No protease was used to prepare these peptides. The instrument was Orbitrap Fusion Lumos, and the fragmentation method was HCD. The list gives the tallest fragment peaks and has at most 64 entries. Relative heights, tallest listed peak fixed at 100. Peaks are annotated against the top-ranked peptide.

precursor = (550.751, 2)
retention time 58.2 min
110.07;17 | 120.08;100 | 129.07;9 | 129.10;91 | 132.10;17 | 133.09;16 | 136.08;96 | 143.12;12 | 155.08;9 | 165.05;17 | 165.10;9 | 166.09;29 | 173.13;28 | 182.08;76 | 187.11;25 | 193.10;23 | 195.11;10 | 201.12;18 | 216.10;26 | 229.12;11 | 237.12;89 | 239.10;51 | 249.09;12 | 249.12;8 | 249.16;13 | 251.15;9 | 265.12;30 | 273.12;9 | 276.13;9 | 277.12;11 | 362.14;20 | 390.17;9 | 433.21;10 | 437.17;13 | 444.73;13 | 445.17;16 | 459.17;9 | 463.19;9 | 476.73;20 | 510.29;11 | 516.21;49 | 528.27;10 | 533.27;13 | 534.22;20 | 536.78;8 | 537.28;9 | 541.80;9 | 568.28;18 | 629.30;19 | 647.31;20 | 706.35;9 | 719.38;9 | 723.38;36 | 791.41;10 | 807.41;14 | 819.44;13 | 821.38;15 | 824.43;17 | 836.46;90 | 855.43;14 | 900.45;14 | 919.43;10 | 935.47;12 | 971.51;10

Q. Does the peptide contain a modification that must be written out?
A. Yes, record oxidation on M3.

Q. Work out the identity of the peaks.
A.
y1 +Y 182.08
y2 +G 239.10
b3 +DVM[Oxidation] 362.14
b4 +T 463.19
b5 +A 534.22
b6 +L 647.31
b9 +SQG 919.43
y4-NH3 437.17
b4-H2O 445.17
b5-H2O 516.21
b6-H2O 629.30
b9-CH4SO 855.43
a2 187.11
internal-SQG 273.12
internal-M[Oxidation]TAL 433.21
imm(Y) 136.08

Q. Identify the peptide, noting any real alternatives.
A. DVM[Oxidation]TALSQGY (confidence 99%)

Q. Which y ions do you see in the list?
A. y1 and y2.

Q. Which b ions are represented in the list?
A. b3, b4, b5, b6 and b9.

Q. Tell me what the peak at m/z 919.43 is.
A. m/z 919.43 is assigned as b9, that is, the first 9 residues (DVMTALSQG), charge 1+.